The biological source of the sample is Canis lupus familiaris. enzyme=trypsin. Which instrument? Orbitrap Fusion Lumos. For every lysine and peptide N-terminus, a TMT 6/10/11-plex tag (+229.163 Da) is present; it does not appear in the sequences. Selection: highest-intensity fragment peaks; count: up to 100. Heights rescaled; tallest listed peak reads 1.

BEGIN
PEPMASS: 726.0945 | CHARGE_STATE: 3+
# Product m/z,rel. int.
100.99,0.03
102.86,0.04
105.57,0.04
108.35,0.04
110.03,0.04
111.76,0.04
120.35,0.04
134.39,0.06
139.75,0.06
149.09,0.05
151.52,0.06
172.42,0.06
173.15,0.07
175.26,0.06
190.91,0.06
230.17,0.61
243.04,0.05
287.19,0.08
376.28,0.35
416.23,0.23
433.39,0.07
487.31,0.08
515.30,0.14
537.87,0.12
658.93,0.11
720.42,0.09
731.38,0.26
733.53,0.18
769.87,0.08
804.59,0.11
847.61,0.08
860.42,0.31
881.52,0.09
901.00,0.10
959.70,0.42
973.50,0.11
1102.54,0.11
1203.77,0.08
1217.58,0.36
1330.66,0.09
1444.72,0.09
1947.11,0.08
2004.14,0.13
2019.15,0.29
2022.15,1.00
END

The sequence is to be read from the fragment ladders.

For the precursor at m/z 726.0945 in charge state 3+, the neutral mass is 2175.262 Da.

y series, C-terminal residue first, counted from water plus a proton (19.018):
y1 376.28: +357.26 = K(+229.16)
y2 733.53: +357.25 = K(+229.16)
y4 959.70: +226.17 = a mass that would fit L/I + L/I
y6 1203.77: +244.07 = a gap that fits D + E, or M(+15.99) + P (order open)
MH+ minus the last y ion: 972.50 = unidentified residues

Start at 1.007 (a proton) and follow the b series from the N-terminus:
b1 287.19: +286.18 = G with the terminal +229.16
b2 416.23: +129.04 = E
b3 515.30: +99.07 = V
b5 731.38: +216.08 = a gap that fits C + L/I, or D + T, or E + S (order open)
b6 860.42: +129.04 = E
b7 973.50: +113.08 = L/I
b8 1102.54: +129.04 = E
b9 1217.58: +115.04 = D
b10 1330.66: +113.08 = L/I
What remains between the final b ion and the whole peptide (MH+, less water)? 827.60 = unidentified residues

Joining the ladders at b 1330.66 and y 733.53: 113.09 = L/I

Partial sequence: GEV[gap 216.08]ELEDLLKK. Read L as L or I.

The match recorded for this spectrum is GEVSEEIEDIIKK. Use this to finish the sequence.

The gap of 216.08 is SE, calculated 216.075.
Calculated mass 2175.261 Da; observed 2175.262 Da.

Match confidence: high, 99%
Peaks accounted for: whole tag = 230.17; b1 = 287.19; y1 = 376.28; b2 = 416.23; a3 = 487.31; b3 = 515.30; y5^2 = 537.87; y7^2 = 658.93; p-NH3^3 = 720.42; b5 = 731.38; y2 = 733.53; b6 = 860.42; b12^2 = 901.00; y4 = 959.70; b7 = 973.50; b8 = 1102.54; y6 = 1203.77; b9 = 1217.58; b10 = 1330.66